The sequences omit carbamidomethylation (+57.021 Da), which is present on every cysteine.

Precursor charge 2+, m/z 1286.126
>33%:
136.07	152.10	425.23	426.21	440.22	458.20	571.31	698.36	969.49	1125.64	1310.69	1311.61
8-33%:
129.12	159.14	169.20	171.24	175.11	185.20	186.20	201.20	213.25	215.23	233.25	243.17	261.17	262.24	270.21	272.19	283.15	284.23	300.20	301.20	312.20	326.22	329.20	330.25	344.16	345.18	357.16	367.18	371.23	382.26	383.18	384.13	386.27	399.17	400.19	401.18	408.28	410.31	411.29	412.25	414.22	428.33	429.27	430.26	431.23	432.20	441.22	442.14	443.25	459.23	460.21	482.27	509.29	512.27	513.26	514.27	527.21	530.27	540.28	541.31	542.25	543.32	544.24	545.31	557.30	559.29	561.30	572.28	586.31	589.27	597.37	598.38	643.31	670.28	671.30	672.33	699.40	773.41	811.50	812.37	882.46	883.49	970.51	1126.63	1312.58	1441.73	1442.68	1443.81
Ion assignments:
y1	175.11
y2	262.24
y3	425.23
y4	540.28
y5	597.37
y6	698.36
y7	811.50
y8	882.46
y9	969.49
y11	1125.64
y13	1310.69
y14	1441.73
b2	261.17
b6	589.27
y3-NH3	408.28
b2-H2O	243.17
b3-H2O	300.20
b4-H2O	401.18
b5-H2O	458.20
b6-H2O	571.31
b7-H2O	670.28
a6	561.30
immonium Y	136.07
y3 isotope	426.21
b5-H2O isotope	459.23
b6-H2O isotope	572.28
y5 isotope	598.38
y6 isotope	699.40
y9 isotope	970.51
y11 isotope	1126.63
y13 isotope	1311.61
Peptide candidates:
1) EMGTGLVVTELMGQGVSAITGDYSR, very high
Modifications: none
Theoretical neutral mass: 2570.2356 Da
Backbone bonds with an ion: 14 of 24
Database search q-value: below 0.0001
Protein: Metalloprotease PmbA (pmbA, P0AFK1)
Position in protein: 366-390
Taxon: Escherichia coli
Observed mass: 2570.237 Da
Order not shown by the fragments: E1-M2, G3-L6, V7-L11, G13-Q14, G15-V16

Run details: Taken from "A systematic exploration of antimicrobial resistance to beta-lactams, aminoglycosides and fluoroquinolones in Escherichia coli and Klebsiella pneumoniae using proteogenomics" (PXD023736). The sample was taken from Escherichia coli. Recorded for this sample: material: cell pellet; medium: Mueller-Hinton II broth; time: overnight culture. The digest was prepared with trypsin. Data were collected with HCD fragmentation on Orbitrap Fusion Lumos. Low-resolution MS/MS; allow 0.5 m/z on fragment masses.